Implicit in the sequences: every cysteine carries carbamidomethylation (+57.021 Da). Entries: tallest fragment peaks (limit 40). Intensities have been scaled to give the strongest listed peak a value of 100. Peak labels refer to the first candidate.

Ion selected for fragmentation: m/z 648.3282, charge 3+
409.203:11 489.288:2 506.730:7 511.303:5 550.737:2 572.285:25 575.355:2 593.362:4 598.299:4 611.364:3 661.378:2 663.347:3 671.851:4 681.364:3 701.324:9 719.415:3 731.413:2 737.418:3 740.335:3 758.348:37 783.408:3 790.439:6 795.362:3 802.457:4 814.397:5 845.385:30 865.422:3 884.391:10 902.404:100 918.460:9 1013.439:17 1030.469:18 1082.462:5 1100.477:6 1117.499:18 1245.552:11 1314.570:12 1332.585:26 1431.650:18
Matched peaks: y4+ = 572.285; y5+ +E = 701.324; y6+ +G = 758.348; y7+ +S = 845.385; y8+ +G = 902.404; y9+ +Q = 1030.469; y10+ +S = 1117.499; y12+ +GA = 1245.552; y13+ +S = 1332.585; y14+ +V = 1431.650; y16++ +PV = 814.397; y6-H2O+ = 740.335; y8-H2O+ = 884.391; y9-NH3+ = 1013.439; y9-H2O++ = 506.730; y10-NH3+ = 1100.477; y10-NH3++ = 550.737; y13-H2O+ = 1314.570; b6-H2O+ = 593.362; b8-H2O+ = 737.418
ID: LTTPVVSGASQGSGEYFSR
ID confidence: 90%
Competing matches: none
Calculated monoisotopic mass: 1941.9432 Da
Precursor error: +10.1 ppm
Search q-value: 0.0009
Measured neutral mass: 1941.963 Da
Peptide ends: one end was not made by the enzyme
Residues whose order the peaks leave open: L1-T3, P4-V5, G8-A9, Y16-R19

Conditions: Species of origin: Arabidopsis thaliana. Experimental condition: material: rosette leaf, StrepTactin affinity eluate. The protease here was trypsin. Run on Q Exactive.